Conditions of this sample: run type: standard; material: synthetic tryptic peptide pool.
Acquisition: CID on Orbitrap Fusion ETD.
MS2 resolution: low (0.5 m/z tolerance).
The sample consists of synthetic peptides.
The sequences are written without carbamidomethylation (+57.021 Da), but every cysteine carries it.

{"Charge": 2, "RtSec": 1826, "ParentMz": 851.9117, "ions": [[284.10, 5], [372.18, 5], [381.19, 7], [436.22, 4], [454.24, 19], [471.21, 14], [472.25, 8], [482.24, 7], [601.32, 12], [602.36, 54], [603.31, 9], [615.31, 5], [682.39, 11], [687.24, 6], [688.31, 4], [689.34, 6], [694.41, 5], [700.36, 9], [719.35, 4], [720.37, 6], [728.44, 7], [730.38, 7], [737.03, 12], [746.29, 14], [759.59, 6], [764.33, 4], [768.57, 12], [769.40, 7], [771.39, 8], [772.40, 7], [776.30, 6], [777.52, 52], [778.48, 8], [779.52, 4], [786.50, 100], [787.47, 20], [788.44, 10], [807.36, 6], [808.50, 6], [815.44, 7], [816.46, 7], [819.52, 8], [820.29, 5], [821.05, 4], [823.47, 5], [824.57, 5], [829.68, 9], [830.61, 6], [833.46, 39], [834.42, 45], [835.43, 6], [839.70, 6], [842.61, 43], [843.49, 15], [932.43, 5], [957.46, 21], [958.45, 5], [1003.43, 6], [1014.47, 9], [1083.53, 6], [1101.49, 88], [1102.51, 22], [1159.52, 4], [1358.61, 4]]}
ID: GSQLSARAADGSPCNVL (almost certain, 99%)
PTMs: only the fixed ones | Calculated monoisotopic mass: 1701.8104 Da | Precursor mass error: -0.9 ppm | Measured neutral mass: 1701.809 Da | Peptide ends: one end was not made by the enzyme | Residues the ladder does not order: S2-A6, A9-D10, P13-C14
Peak labels:
602.36  y5
689.34  y6
746.29  y7
932.43  y9
1003.43  y10
1159.52  y11
823.47  y16 2+
700.36  b7
771.39  b8
957.46  b10
1014.47  b11
1101.49  b12
1358.61  b14
737.03  b15 2+
786.50  b16 2+
682.39  b7-H2O
824.57  b9-H2O
1083.53  b12-H2O
777.52  b16-H2O 2+
603.31  y5 13C
958.45  b10 13C
1102.51  b12 13C